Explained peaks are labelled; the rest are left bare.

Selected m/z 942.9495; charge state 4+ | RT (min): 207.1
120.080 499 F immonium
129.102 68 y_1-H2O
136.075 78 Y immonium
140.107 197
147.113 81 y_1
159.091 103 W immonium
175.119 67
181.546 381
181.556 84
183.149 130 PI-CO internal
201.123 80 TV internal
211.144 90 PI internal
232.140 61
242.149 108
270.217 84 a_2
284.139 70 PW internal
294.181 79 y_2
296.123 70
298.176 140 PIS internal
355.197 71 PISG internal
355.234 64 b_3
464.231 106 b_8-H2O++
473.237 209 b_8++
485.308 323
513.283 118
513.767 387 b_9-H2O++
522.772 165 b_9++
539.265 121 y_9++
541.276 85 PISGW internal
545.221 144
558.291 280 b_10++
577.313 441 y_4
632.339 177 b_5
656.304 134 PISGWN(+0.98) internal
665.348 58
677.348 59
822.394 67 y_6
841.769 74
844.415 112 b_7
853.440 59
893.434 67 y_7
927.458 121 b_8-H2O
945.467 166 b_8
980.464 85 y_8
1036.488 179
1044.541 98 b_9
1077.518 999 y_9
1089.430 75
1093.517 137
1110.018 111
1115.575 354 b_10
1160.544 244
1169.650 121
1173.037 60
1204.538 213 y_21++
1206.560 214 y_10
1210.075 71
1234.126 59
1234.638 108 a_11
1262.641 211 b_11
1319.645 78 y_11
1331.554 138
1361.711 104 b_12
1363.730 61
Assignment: K(+56.03)IGYNPDTVAFVPISGWN(+0.98)GDNM(+15.99)LEPSANMPWFK
ID confidence: 60%
Close rivals: K(+56.03)IGYNPDTVAFVPISGWNGDN(+0.98)M(+15.99)LEPSANMPWFK (prob. 10%); none of these (prob. 30%)

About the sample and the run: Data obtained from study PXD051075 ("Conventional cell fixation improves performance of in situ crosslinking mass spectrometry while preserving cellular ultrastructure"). Species listed for the study: Escherichia coli and Homo sapiens. The sample: strain: A549; material: cells; treatment: no fixation; dose: 1 mM labeling reagent; time: 30 min labeling; medium: Ham's F-12K with 10% FBS. Proteins were subjected to digestion with trypsin. Precursors were fragmented using HCD; instrument: Orbitrap Eclipse.